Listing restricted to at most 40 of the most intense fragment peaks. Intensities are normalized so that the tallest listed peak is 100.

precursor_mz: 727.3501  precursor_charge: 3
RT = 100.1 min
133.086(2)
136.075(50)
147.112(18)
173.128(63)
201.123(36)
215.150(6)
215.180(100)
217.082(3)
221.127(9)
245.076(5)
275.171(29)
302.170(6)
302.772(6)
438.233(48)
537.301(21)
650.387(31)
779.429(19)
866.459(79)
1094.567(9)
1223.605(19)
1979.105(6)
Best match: SLTFN[+0.9840]ETYQ[+0.9840]DISELVYGAK (likely, 65%); alternatively SLTFNETYQ[+0.9840]DISELVYGAK isolated at M+1 (long shot, 15%); alternatively SLTFN[+0.9840]ETYQDISELVYGAK isolated at M+1 (long shot, 10%)
Measured neutral mass: 2179.028 Da
Peak assignments, assuming the first: 136.075 imm(Y) | 147.112 y1 | 173.128 a2 | 201.123 b2 | 217.082 int(SE) | 245.076 int(N[+0.9840]E) | 275.171 y3 | 302.170 b3 | 438.233 y4 | 537.301 y5 | 650.387 y6 | 779.429 y7 | 866.459 y8 | 1094.567 y10 | 1223.605 y11

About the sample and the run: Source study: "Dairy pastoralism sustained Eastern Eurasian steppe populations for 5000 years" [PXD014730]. Ancient dental calculus from individuals at archaeological sites in the Eastern Eurasian steppe was analysed by shotgun proteomics to detect dietary milk proteins. The aim was to date the onset of ruminant and horse dairying across about 5000 years. Proteolysis: trypsin. The spectra were recorded on Q Exactive.